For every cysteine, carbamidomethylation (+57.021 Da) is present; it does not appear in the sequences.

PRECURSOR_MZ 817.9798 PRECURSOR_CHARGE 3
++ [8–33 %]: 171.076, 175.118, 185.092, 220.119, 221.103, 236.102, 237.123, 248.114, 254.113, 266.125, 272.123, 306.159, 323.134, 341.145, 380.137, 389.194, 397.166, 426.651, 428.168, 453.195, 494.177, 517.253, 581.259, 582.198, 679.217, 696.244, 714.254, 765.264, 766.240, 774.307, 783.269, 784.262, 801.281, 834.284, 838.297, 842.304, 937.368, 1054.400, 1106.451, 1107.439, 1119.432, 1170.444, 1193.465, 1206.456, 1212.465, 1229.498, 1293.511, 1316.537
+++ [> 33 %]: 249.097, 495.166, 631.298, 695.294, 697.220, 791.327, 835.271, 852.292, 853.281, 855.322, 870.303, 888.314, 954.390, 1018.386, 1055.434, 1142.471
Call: QHMDSDSSPSSSSTYCNQM(+15.99)MR (more likely than not); alternatively QHMDSDSSPSSSSTYCNQMM(+15.99)R (less likely)
Protein's organism: Homo sapiens | Observed mass: 2450.918 Da
Assigned peaks (top candidate): 175.118 is y(1) | 306.159 is y(2) | 453.195 is y(3) | 581.259 is y(4) | 695.294 is y(5) | 855.322 is y(6) | 428.168 is y(6)^2 | 1018.386 is y(7) | 1119.432 is y(8) | 1206.456 is y(9) | 1293.511 is y(10) | 266.125 is b(2) | 397.166 is b(3) | 714.254 is b(6) | 801.281 is b(7) | 888.314 is b(8) | 389.194 is y(3)-CH4SO | 517.253 is y(4)-CH4SO | 631.298 is y(5)-CH4SO | 791.327 is y(6)-CH4SO | 838.297 is y(6)-NH3 | 954.390 is y(7)-CH4SO | 1055.434 is y(8)-CH4SO | 1142.471 is y(9)-CH4SO | 1229.498 is y(10)-CH4SO | 1316.537 is y(11)-CH4SO | 774.307 is y(13)-NH3^2 | 248.114 is b(2)-H2O | 249.097 is b(2)-NH3 | 380.137 is b(3)-NH3 | 494.177 is b(4)-H2O | 495.166 is b(4)-NH3 | 582.198 is b(5)-NH3 | 696.244 is b(6)-H2O | 697.220 is b(6)-NH3 | 783.269 is b(7)-H2O | 784.262 is b(7)-NH3 | 870.303 is b(8)-H2O | 1054.400 is b(10)-H2O | 185.092 is int SP | 254.113 is int SSP-H2O | 272.123 is int SSP

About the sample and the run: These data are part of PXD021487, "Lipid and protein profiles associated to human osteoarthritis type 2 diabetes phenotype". organism=Homo sapiens. Experimental condition: material: cartilage tissue; clinical group: osteoarthritis; extract: tryptic peptide digest. Protease for the digest: trypsin. Measured on Q Exactive (HCD).